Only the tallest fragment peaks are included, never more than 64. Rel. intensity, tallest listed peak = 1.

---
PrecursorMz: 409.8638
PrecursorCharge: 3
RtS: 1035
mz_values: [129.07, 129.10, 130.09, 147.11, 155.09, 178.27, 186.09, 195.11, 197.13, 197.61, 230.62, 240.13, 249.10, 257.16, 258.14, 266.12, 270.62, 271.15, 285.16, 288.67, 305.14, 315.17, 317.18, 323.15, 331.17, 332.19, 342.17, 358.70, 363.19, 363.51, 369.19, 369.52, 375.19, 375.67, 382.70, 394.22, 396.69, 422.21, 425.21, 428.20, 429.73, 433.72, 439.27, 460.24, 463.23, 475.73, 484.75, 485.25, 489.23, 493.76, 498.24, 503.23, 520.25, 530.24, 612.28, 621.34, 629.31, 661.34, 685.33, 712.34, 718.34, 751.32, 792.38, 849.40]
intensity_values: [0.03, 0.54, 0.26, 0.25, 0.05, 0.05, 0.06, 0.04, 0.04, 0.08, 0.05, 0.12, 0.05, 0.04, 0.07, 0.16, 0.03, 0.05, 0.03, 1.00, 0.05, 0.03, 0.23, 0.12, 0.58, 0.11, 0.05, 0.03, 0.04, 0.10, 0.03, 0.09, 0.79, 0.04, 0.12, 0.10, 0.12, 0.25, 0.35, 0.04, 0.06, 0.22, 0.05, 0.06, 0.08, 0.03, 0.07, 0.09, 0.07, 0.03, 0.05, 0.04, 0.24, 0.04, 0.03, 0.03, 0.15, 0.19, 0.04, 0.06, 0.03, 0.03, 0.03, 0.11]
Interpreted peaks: 147.11 = y1, 363.19 = y3, 460.24 = y4, 230.62 = y4++, 718.34 = y7, 428.20 = y8++, 129.10 = y1-H2O, 130.09 = y1-NH3, 258.14 = y2-H2O, 751.32 = b7-NH3, 375.67 = b7-H2O++
Candidate peptides: {"QLMHSGNPSEK": 0.90}
Molecular formula: C50H82N16O18S; Theoretical neutral mass: 1226.5714 Da; Error: -1.5 ppm; Matched intensity: 17%; Bond coverage: 5 of 10; Source protein: Spectrin beta chain (SPTBN1, A0A2I3M122); Residues: 914-924; Neutral mass: 1226.570 Da; Stretches of unproven order: Q1-M3, S5-N7, S9-E10

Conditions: Putamen and entorhinal cortex patches lysed in RIPA; 5 µg protein short SDS-PAGE, in-gel trypsin digestion, peptide extraction; label-free LC-MS/MS on Orbitrap Fusion Lumos. Protease: trypsin. How were the spectra acquired? On Orbitrap Fusion Lumos, using HCD.